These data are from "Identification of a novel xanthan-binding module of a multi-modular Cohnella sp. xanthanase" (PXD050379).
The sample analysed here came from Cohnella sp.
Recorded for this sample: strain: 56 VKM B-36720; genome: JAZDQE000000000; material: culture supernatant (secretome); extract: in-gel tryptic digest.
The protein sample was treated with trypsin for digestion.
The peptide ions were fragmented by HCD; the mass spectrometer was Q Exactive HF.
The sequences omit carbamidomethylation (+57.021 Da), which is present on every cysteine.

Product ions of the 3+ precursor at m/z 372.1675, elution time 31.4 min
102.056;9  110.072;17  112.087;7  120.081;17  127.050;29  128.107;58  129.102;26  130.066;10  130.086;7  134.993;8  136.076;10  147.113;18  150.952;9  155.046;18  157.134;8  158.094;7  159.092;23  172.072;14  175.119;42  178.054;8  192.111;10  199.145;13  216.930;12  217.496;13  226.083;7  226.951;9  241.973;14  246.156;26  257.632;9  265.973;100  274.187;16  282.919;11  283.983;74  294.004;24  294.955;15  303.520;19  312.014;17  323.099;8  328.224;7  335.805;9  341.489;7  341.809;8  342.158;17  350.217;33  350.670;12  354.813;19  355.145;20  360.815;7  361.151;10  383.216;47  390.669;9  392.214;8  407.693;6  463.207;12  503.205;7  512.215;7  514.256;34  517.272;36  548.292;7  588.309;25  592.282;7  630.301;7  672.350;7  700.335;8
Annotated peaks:
175.119 → y(1)
246.156 → y(2)
383.216 → y(3)
192.111 → y(3)^2
514.256 → y(4)
257.632 → y(4)^2
700.335 → y(5)
350.670 → y(5)^2
407.693 → y(6)^2
172.072 → b(2)
158.094 → y(1)-17
342.158 → y(5)-17^2
463.207 → y(7)-18^2
155.046 → b(2)-17
102.056 → imm. E
110.072 → imm. H
112.087 → imm. R-17
159.092 → imm. W
Candidate: GNENWMHAR [very high, 99%]
Modified residues: none
Explained intensity: 28%
Cleavages seen: 7 of 8
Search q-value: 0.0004
Source protein: Glutamate synthase large subunit (gltB, A0ABT6TBD1)
Protein positions: 263-271
Stretches of unproven order: G1-N2